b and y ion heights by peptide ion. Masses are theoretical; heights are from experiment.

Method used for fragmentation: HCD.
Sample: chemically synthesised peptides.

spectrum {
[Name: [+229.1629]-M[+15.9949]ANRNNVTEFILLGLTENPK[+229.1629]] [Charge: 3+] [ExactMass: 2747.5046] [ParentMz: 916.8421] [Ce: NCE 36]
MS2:
(237.168 0.020) <y2(2+)>
(376.276 0.230) <y1>
(377.206 0.010) <b1>
(473.328 1.000) <y2>
(473.740 0.010) <b6(2+)>
(523.274 0.020) <b7(2+)>
(573.798 0.030) <b8(2+)>
(587.371 0.250) <y3>
(638.319 0.320) <b9(2+)>
(711.854 0.580) <b10(2+)>
(716.414 0.220) <y4>
(768.396 0.560) <b11(2+)>
(817.462 0.360) <y5>
(824.938 0.400) <b12(2+)>
(881.480 0.100) <b13(2+)>
(909.990 0.140) <b14(2+)>
(930.546 0.130) <y6>
(966.532 0.020) <b15(2+)>
(987.567 0.510) <y7>
(1100.651 0.200) <y8>
(1146.589 0.020) <b8>
(1186.660 0.030) <y19(2+)>
(1213.735 0.120) <y9>
(1275.631 0.030) <b9>
(1326.819 0.020) <y10>
(1422.700 0.030) <b10>
(1535.784 0.020) <b11>
(1648.868 0.010) <b12>
}

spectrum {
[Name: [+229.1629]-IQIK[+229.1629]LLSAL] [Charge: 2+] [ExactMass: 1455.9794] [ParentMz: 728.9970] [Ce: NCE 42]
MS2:
(132.102 0.030) <y1>
(203.139 0.030) <y2>
(343.254 0.430) <b1>
(471.313 1.000) <b2>
(527.873 0.510) <b5(2+)>
(584.415 0.560) <b6(2+)>
(627.931 0.220) <b7(2+)>
(663.450 0.050) <b8(2+)>
(873.597 0.090) <y6>
(941.655 0.040) <b4>
(986.681 0.050) <y7>
(1054.739 0.020) <b5>
(1114.740 0.070) <y8>
}

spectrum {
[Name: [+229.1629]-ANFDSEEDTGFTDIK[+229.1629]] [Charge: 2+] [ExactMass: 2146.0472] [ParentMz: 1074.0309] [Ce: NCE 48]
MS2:
(301.207 1.000) <b1>
(376.276 0.650) <y1>
(415.250 0.720) <b2>
(489.360 0.450) <y2>
(562.319 0.130) <b3>
(604.387 0.050) <y3>
(677.346 0.560) <b4>
(705.434 0.030) <y4>
(764.378 0.080) <b5>
(852.503 0.010) <y5>
(893.420 0.070) <b6>
(909.524 0.010) <y6>
(1022.463 0.030) <b7>
(1137.490 0.050) <b8>
}

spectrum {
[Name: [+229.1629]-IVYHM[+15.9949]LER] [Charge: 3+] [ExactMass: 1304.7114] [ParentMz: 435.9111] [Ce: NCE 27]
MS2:
(175.119 0.180) <y1>
(282.644 0.010) <y4(2+)>
(304.162 0.090) <y2>
(343.254 0.100) <b1>
(351.174 0.200) <y5(2+)>
(371.726 0.700) <b4(2+)>
(417.246 0.450) <y3>
(432.705 0.040) <y6(2+)>
(442.323 0.470) <b2>
(445.244 0.210) <b5(2+)>
(482.239 0.020) <y7(2+)>
(501.786 0.050) <b6(2+)>
(564.281 0.390) <y4>
(566.307 0.070) <b7(2+)>
(605.386 1.000) <b3>
(701.340 0.070) <y5>
(742.445 0.050) <b4>
}

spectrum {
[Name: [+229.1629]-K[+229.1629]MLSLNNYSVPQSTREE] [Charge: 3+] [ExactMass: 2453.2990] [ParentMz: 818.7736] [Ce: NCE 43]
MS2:
(148.060 0.020) <y1>
(277.103 0.020) <y2>
(294.218 0.370) <b1(2+)>
(359.738 0.470) <b2(2+)>
(416.280 0.610) <b3(2+)>
(423.701 0.050) <y7(2+)>
(433.204 0.090) <y3>
(459.796 1.000) <b4(2+)>
(516.338 0.360) <b5(2+)>
(534.252 0.090) <y4>
(573.359 0.840) <b6(2+)>
(587.428 0.360) <b1>
(621.284 0.220) <y5>
(630.381 0.630) <b7(2+)>
(711.913 0.070) <b8(2+)>
(718.469 0.180) <b2>
(749.342 0.150) <y6>
(755.429 0.030) <b9(2+)>
(831.553 0.130) <b3>
(846.395 0.760) <y7>
(918.585 0.150) <b4>
(945.464 0.090) <y8>
(1031.669 0.040) <b5>
(1032.496 0.200) <y9>
(1145.712 0.070) <b6>
(1195.559 0.060) <y10>
(1259.755 0.060) <b7>
(1309.602 0.030) <y11>
(1423.645 0.020) <y12>
(1536.729 0.010) <y13>
}

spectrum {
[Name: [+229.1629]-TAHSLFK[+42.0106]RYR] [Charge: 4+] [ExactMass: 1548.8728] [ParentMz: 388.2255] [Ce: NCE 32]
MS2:
(175.119 0.070) <y1>
(270.161 0.150) <b3(2+)>
(313.677 0.100) <b4(2+)>
(331.218 0.220) <b1>
(332.698 0.020) <y4(2+)>
(338.182 0.070) <y2>
(370.219 0.030) <b5(2+)>
(383.549 0.080) <y8(3+)>
(402.255 0.700) <b2>
(404.907 0.010) <b8(3+)>
(406.232 0.190) <y5(2+)>
(407.228 0.030) <y9(3+)>
(443.753 0.020) <b6(2+)>
(459.261 0.030) <b9(3+)>
(462.774 0.260) <y6(2+)>
(506.290 1.000) <y7(2+)>
(539.314 0.030) <b3>
(574.820 0.070) <y8(2+)>
(610.338 0.020) <y9(2+)>
(626.346 0.010) <b4>
}

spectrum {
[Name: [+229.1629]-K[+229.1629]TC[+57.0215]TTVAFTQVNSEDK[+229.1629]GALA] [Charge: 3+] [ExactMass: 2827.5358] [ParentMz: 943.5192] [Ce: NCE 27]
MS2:
(203.139 0.050) <y2>
(424.757 0.040) <b3(2+)>
(525.805 0.210) <b5(2+)>
(567.304 0.040) <y9(2+)>
(575.339 0.520) <b6(2+)>
(610.857 0.840) <b7(2+)>
(684.391 0.750) <b8(2+)>
(688.456 0.220) <y5>
(731.391 0.070) <y12(2+)>
(734.915 0.840) <b9(2+)>
(798.945 1.000) <b10(2+)>
(803.482 0.160) <y6>
(848.479 0.900) <b11(2+)>
(889.978 0.040) <y15(2+)>
(905.500 0.340) <b12(2+)>
(932.525 0.280) <y7>
(949.016 0.110) <b13(2+)>
(1013.538 0.080) <b14(2+)>
(1019.557 0.250) <y8>
(1050.602 0.050) <b5>
(1071.051 0.110) <b15(2+)>
(1133.600 0.630) <y9>
(1149.670 0.140) <b6>
(1220.707 0.110) <b7>
(1232.668 0.290) <y10>
(1360.727 0.120) <y11>
(1367.776 0.090) <b8>
(1461.775 0.120) <y12>
(1608.843 0.060) <y13>
}

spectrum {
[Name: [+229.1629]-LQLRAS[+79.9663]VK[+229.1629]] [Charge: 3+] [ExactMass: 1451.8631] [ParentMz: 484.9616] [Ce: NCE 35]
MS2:
(343.254 0.380) <b1>
(370.753 0.740) <b4(2+)>
(376.276 1.000) <y1>
(406.271 0.160) <b5(2+)>
(471.313 0.550) <b2>
(475.344 0.620) <y2>
(489.770 0.050) <b6(2+)>
(584.397 0.240) <b3>
}

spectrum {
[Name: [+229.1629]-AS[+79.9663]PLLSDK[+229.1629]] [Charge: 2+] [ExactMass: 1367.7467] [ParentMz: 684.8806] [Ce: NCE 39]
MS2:
(301.207 0.350) <b1>
(376.276 1.000) <y1>
(468.206 0.100) <b2>
(491.303 0.120) <y2>
(578.335 0.330) <y3>
(678.343 0.070) <b4>
(691.419 0.190) <y4>
(791.427 0.040) <b5>
(804.503 0.040) <y5>
(901.556 0.410) <y6>
(993.486 0.040) <b7>
}

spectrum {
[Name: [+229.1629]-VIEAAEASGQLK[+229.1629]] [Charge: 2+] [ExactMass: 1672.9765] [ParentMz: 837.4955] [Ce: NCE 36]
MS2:
(329.239 1.000) <b1>
(376.276 0.870) <y1>
(442.323 0.450) <b2>
(489.360 0.280) <y2>
(571.365 0.670) <b3>
(617.418 0.100) <y3>
(642.402 0.460) <b4>
(674.440 0.260) <y4>
(713.440 0.310) <b5>
(761.472 0.240) <y5>
(832.509 0.310) <y6>
(842.482 0.380) <b6>
(913.519 0.210) <b7>
(961.552 0.200) <y7>
(1000.551 0.090) <b8>
(1032.589 0.170) <y8>
(1057.573 0.060) <b9>
(1103.626 0.180) <y9>
(1185.631 0.120) <b10>
(1232.668 0.150) <y10>
(1298.715 0.060) <b11>
(1345.752 0.150) <y11>
}

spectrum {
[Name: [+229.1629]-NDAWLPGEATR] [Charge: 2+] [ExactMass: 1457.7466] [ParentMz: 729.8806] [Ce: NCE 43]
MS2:
(175.119 0.480) <y1>
(276.167 0.070) <y2>
(344.213 0.200) <b1>
(347.204 0.280) <y3>
(459.240 1.000) <b2>
(476.246 0.040) <y4>
(530.277 0.740) <b3>
(533.268 0.050) <y5>
(630.321 0.360) <y6>
(716.357 0.460) <b4>
(743.405 0.080) <y7>
(829.441 0.170) <b5>
(929.484 0.050) <y8>
(983.515 0.020) <b7>
(1000.521 0.250) <y9>
(1115.548 0.030) <y10>
}

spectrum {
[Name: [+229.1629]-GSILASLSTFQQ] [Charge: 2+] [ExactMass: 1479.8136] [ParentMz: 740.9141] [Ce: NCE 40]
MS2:
(147.076 0.300) <y1>
(275.135 0.090) <y2>
(287.192 0.050) <b1>
(374.224 0.330) <b2>
(487.308 0.770) <b3>
(600.392 1.000) <b4>
(671.429 0.890) <b5>
(758.461 0.770) <b6>
(871.545 0.160) <b7>
(958.577 0.180) <b8>
(1059.625 0.070) <b9>
}

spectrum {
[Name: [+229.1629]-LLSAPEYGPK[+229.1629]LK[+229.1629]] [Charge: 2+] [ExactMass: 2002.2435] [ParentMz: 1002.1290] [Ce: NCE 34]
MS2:
(343.254 0.790) <b1>
(376.276 0.340) <y1>
(456.338 0.650) <b2>
(489.360 0.110) <y2>
(543.370 0.860) <b3>
(582.381 0.110) <y6(2+)>
(614.407 1.000) <b4>
(695.429 0.520) <y8(2+)>
(730.948 0.160) <y9(2+)>
(757.953 0.100) <b10(2+)>
(774.464 0.140) <y10(2+)>
(814.495 0.150) <b11(2+)>
(831.006 0.200) <y11(2+)>
(840.503 0.200) <b6>
(846.618 0.040) <y3>
(943.670 0.270) <y4>
(1000.692 0.390) <y5>
(1003.566 0.160) <b7>
(1060.588 0.100) <b8>
(1163.755 0.200) <y6>
(1292.798 0.040) <y7>
(1389.851 0.750) <y8>
(1460.888 0.100) <y9>
(1514.898 0.030) <b10>
(1547.920 0.180) <y10>
(1661.004 0.080) <y11>
}

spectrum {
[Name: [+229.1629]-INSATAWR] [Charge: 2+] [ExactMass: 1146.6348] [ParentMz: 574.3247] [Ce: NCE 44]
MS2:
(175.119 1.000) <y1>
(343.254 0.260) <b1>
(361.198 0.090) <y2>
(432.235 0.040) <y3>
(457.297 0.180) <b2>
(533.283 0.040) <y4>
(544.329 0.290) <b3>
(604.320 0.050) <y5>
(615.366 0.330) <b4>
(691.352 0.080) <y6>
(716.414 0.350) <b5>
(787.451 0.180) <b6>
(805.395 0.160) <y7>
}